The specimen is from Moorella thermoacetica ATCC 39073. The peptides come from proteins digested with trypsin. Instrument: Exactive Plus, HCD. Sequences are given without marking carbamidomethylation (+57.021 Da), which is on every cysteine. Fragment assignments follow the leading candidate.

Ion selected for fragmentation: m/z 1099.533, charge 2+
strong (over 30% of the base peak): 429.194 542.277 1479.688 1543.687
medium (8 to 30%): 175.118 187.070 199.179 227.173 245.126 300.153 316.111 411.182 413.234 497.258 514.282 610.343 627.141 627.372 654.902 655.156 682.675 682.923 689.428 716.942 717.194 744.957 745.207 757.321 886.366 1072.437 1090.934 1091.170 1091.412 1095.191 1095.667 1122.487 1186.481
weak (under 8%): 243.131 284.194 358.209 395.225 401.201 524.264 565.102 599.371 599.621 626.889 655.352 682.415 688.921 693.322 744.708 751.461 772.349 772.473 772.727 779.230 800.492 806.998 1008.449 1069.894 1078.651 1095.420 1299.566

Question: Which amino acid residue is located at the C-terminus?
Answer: R, that is, arginine.

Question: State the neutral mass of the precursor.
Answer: Applying (m/z − 1.00728) × 2 yields 2197.051 Da.

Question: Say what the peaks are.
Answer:
175.118 y1
757.321 y7
886.366 y8
1072.437 y9
1186.481 y10
1299.566 y11
1543.687 y13
772.349 y13++
227.173 b2
284.194 b3
413.234 b4
542.277 b5
655.352 b6
245.126 y2-NH3
693.322 y7-CH4SO
1008.449 y9-CH4SO
1122.487 y10-CH4SO
1479.688 y13-CH4SO
395.225 b4-H2O
524.264 b5-H2O
199.179 a2
514.282 a5
300.153 internal LGE
316.111 internal GEE
358.209 internal IPF
429.194 internal LGEE

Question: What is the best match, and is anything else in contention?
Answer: {"LLGEEIPFINWESGGFM[+15.9949]SR": 0.99}

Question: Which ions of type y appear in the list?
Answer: y1, y7, y8, y9, y10, y11 and y13.

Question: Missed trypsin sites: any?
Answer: None.

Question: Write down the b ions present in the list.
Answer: b2, b3, b4, b5 and b6.

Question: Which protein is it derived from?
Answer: Septum site-determining protein MinD (Moth_0542, Q2RL17), residues 237 to 255.